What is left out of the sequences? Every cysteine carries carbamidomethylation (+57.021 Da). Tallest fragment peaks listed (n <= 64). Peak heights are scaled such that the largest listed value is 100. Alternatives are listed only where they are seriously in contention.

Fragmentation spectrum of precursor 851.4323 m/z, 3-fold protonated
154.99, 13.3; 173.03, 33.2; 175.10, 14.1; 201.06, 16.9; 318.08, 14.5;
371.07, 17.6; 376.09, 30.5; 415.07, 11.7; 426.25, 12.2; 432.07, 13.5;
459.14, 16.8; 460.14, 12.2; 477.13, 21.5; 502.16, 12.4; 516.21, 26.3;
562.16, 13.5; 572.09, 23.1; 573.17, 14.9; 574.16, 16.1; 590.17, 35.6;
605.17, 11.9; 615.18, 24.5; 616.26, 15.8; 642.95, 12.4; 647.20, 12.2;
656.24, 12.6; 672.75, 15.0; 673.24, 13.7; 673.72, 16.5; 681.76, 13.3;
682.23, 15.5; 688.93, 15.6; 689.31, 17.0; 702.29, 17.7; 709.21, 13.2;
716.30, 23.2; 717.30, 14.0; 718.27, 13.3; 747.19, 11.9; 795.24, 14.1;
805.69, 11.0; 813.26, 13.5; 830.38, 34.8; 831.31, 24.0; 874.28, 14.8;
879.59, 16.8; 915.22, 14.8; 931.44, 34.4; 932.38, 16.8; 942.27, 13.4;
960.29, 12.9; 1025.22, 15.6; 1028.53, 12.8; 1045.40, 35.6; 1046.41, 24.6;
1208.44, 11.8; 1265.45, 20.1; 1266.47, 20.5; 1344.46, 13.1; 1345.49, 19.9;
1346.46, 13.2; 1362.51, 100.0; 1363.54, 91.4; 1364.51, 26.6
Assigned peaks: 173.03 = a2 | 175.10 = y1 | 201.06 = b2 | 371.07 = b4 | 502.16 = b5 | 516.21 = y4 | 615.18 = y5 | 672.75 = b13++ or y12-H2O++ | 682.23 = y12++ | 716.30 = y6 | 717.30 = y6 M+1 | 830.38 = y7 | 831.31 = y7 M+1 | 931.44 = y8 | 932.38 = y8 M+1 | 960.29 = b9-H2O or b18-H2O++ | 1045.40 = y9 | 1046.41 = y9 M+1 | 1208.44 = y10 | 1265.45 = y11 | 1362.51 = y12 | 1363.54 = y12 M+1
Top hit: TVIGMPYDTLVPGYNTNTVNNLR
P(correct): 99%
Bonds covered: 13 of 22; Protein match: Alpha-1,4 glucan phosphorylase (Tery_0218, Q119W7); Neutral mass: 2551.275 Da

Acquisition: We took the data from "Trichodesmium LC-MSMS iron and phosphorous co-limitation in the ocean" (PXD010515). In terms of species, the sample is from Trichodesmium erythraeum IMS101. Peptides were generated by digestion with trypsin. Instrument of acquisition: Orbitrap Fusion. Expect fragment mass errors of up to 0.5 m/z.